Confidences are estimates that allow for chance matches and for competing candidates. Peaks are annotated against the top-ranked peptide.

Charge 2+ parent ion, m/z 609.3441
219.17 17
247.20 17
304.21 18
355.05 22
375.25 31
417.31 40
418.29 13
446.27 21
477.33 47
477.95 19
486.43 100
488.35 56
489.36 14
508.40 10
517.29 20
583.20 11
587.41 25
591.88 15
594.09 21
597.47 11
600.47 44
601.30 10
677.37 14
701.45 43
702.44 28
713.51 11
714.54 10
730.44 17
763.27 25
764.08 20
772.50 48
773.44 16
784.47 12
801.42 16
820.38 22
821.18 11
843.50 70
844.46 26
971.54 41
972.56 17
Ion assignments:
  486.43 y9 2+
  843.50 y8
  488.35 y4
  772.50 y7
  600.47 precursor-H2O 2+
  701.45 y6
  971.54 y9
  417.31 y3
  375.25 b3
  844.46 y8 M+1
  587.41 y5
  446.27 b4
  517.29 b5
  304.21 y2
  972.56 y9 M+1
  247.20 b2
  219.17 a2
  730.44 b7
  801.42 b8
  773.44 y7 M+1
  489.36 y4 M+1
  784.47 b8-NH3
  713.51 b7-NH3
Call: FVQAANVALER, probability 99%
Formula: C54H88N16O16
Theoretical neutral mass: 1216.6564 Da
Intensity explained: 70%
Bond coverage: 8 of 10
Precursor neutral mass: 1216.674 Da
Order taken from the database: F1-V2, E10-R11

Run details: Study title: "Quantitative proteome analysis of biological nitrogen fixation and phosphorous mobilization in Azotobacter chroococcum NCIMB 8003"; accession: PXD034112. Sample details: organism: Azotobacter chroococcum; strain: NCIMB 8003; material: cells. The digest was prepared with trypsin. The spectra come from Orbitrap Fusion, and fragmentation was by CID. MS2 resolution: low (0.5 m/z tolerance).